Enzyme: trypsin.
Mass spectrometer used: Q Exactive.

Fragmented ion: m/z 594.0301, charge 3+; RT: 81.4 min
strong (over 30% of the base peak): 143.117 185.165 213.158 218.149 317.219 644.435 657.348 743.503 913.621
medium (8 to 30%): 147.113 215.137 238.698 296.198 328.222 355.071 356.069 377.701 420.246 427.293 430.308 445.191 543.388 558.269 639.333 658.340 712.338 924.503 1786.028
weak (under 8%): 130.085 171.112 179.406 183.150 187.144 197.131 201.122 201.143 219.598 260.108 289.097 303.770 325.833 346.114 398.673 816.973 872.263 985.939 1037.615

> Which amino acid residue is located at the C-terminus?
Lysine (K)

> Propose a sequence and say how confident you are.
VLVC[+57.0215]GAGPIGIVTLLVAK (secure)

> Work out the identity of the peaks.
147.113 -> y1, 218.149 -> y2, 317.219 -> y3, 430.308 -> y4, 543.388 -> y5, 644.435 -> y6, 743.503 -> y7, 913.621 -> y9, 213.158 -> b2, 657.348 -> b7, 924.503 -> b10, 130.085 -> y1-NH3, 201.122 -> y2-NH3, 639.333 -> b7-H2O, 185.165 -> a2, 143.117 -> int IG-CO, 171.112 -> int IG, 187.144 -> int TL-CO, 197.131 -> int TL-H2O, 215.137 -> int TL, 260.108 -> int VC[+57.0215], 289.097 -> int C[+57.0215]GA, 328.222 -> int TLL, 427.293 -> int IVTL

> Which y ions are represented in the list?
y1, y2, y3, y4, y5, y6, y7 and y9.

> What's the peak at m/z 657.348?
The ion observed at m/z 657.348 is b7. It represents the first 7 residues (VLVCGAG), charge 1+.

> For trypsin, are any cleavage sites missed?
The peptide contains none.

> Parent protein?
Sorbitol dehydrogenase (Sord, P27867), residues 176 to 193.